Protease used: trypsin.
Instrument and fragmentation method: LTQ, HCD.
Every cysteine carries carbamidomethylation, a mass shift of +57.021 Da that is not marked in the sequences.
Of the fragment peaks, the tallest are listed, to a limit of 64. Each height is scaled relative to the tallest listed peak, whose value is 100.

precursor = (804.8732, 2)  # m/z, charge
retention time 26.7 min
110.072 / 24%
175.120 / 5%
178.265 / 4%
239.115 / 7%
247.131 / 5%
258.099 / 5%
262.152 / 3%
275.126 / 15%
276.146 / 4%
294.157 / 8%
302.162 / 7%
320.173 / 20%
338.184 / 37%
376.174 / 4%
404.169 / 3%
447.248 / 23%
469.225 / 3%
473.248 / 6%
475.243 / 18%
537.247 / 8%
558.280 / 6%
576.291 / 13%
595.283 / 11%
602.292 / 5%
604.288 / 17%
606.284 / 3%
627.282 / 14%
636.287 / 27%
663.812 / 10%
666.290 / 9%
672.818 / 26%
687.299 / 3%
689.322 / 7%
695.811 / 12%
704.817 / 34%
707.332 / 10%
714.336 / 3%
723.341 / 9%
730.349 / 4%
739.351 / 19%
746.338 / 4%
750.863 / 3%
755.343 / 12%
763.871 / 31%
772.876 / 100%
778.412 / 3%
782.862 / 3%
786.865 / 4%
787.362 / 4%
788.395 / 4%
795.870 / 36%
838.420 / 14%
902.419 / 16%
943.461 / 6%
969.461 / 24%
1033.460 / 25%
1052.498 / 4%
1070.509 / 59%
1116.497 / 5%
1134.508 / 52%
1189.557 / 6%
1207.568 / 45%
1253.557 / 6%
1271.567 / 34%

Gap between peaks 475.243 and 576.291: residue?
Peak-to-peak difference 101.048; matches threonine (T), residue mass 101.048.

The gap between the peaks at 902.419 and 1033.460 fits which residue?
A difference of 131.041 is observed; it matches methionine (M), residue mass 131.040.

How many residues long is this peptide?
13 residues in total.

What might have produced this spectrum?
VTHHTMVHEQM[Oxidation]SR
Confidence: high, 99%

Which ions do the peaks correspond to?
110.072 → imm(H)
175.120 → y1
239.115 → internal TH
247.131 → internal HH-CO
262.152 → y2
275.126 → internal HH
320.173 → b3-H2O
338.184 → b3
376.174 → internal THH
447.248 → a4
469.225 → internal HTMV
473.248 → y4-CH4SO
475.243 → b4
537.247 → y4
558.280 → b5-H2O
576.291 → b5
602.292 → y5-CH4SO
604.288 → y10-CH4SO 2+
627.282 → y10-H2O 2+
636.287 → y10 2+
666.290 → y5
672.818 → y11-CH4SO 2+
689.322 → b6-H2O
695.811 → y11-H2O 2+
704.817 → y11 2+
707.332 → b6
723.341 → y12-CH4SO 2+
739.351 → y6-CH4SO
746.338 → y12-H2O 2+
755.343 → y12 2+
772.876 → prec-CH4SO 2+
788.395 → b7-H2O
795.870 → prec-H2O 2+
838.420 → y7-CH4SO
902.419 → y7
943.461 → b8
969.461 → y8-CH4SO
1033.460 → y8
1070.509 → y9-CH4SO
1116.497 → y9-H2O
1134.508 → y9
1207.568 → y10-CH4SO
1253.557 → y10-H2O
1271.567 → y10

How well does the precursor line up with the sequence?
The computed m/z is 804.8721; the error is therefore +1.3 ppm.

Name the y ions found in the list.
y1, y2, y4, y5, y7, y8, y9, y10, y11 and y12.